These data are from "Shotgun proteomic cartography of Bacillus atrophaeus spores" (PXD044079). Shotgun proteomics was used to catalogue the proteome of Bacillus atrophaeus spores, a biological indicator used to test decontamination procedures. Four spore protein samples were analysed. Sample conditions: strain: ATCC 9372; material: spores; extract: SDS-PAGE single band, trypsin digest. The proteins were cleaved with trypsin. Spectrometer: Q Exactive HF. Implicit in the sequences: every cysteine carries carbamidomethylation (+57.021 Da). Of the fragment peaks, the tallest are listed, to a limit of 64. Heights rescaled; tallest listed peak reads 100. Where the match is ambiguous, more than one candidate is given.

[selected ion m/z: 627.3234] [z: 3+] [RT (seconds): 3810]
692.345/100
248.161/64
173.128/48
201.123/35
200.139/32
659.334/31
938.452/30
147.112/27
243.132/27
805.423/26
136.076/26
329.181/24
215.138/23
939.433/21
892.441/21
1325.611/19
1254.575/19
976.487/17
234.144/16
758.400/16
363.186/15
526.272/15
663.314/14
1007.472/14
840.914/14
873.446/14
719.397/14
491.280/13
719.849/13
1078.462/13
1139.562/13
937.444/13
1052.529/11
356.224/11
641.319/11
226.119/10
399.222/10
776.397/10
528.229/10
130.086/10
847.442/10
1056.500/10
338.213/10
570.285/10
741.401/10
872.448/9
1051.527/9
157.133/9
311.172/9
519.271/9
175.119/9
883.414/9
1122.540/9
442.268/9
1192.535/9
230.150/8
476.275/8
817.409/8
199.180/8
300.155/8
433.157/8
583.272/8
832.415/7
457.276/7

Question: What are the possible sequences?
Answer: AKEIIADYEQDLKDTK
Certainty: fairly confident, 90%

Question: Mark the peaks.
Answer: 248.161 [y_2] | 200.139 [b_2] | 147.112 [y_1] | 136.076 [imm(Y)] | 329.181 [b_3] | 1325.611 [y_11] | 1254.575 [y_10] | 976.487 [y_8] | 363.186 [y_3] | 663.314 [y_11++] | 840.914 [y_14++] | 719.397 [y_6] | 491.280 [y_4] | 719.849 [y_12++] | 1139.562 [y_9] | 776.397 [y_13++] | 130.086 [y_1-NH3] | 847.442 [y_7] | 570.285 [y_9++] | 741.401 [b_7] | 311.172 [b_3-H2O] | 1122.540 [y_9-NH3] | 442.268 [b_4] | 230.150 [y_2-H2O] | 300.155 [int IAD] | 832.415 [y_14-NH3++]

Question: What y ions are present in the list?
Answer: y1, y2, y3, y4, y6, y7, y8, y9, y10, y11, y12, y13 and y14.

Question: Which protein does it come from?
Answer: Iron hydroxamate-binding lipoprotein (BATR1942_19455, A0ABM5M3R6), residues 166 to 181.

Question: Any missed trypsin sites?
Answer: After K2 and K13; 2 in total.

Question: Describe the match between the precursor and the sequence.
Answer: Theoretical m/z 627.3264; mass error -4.8 ppm.